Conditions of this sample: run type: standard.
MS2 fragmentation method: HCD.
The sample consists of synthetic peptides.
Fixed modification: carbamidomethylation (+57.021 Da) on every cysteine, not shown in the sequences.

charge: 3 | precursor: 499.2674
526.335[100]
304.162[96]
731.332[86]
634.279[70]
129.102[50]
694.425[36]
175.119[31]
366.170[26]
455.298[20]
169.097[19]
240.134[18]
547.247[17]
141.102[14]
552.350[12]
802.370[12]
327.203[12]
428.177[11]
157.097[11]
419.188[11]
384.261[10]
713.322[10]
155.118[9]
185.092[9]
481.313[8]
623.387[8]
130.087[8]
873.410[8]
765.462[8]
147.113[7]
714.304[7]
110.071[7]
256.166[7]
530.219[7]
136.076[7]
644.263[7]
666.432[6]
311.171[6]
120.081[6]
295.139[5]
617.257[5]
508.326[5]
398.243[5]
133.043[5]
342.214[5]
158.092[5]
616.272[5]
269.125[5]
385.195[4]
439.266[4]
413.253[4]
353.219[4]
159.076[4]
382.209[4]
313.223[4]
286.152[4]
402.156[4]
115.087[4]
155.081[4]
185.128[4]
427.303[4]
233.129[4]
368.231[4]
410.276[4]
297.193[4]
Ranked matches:
#1 KALAAAPAAPSQDER 99%
Modifications: none
Formula: C63H106N20O22
Error: +0.9 ppm
Backbone bonds with an ion: 12 of 14
Neutral mass: 1494.780 Da
Order taken from the database: K1-L3
Ions assigned:
175.12: y1
304.16: y2
419.19: y3
547.25: y4
634.28: y5
731.33: y6
366.17: y6(2+)
802.37: y7
873.41: y8
313.22: b3
384.26: b4
455.30: b5
526.34: b6
623.39: b7
694.43: b8
765.46: b9
158.09: y1-17
286.15: y2-18
530.22: y4-17
616.27: y5-18
617.26: y5-17
713.32: y6-18
714.30: y6-17
508.33: b6-18
427.30: a5
666.43: a8
141.10: AP-28 internal
157.10: PS-28 internal
169.10: AP internal
185.09: PS internal
185.13: AL internal
240.13: AAP internal
256.17: ALA internal
311.17: AAAP internal
327.20: ALAA internal
428.18: PSQD internal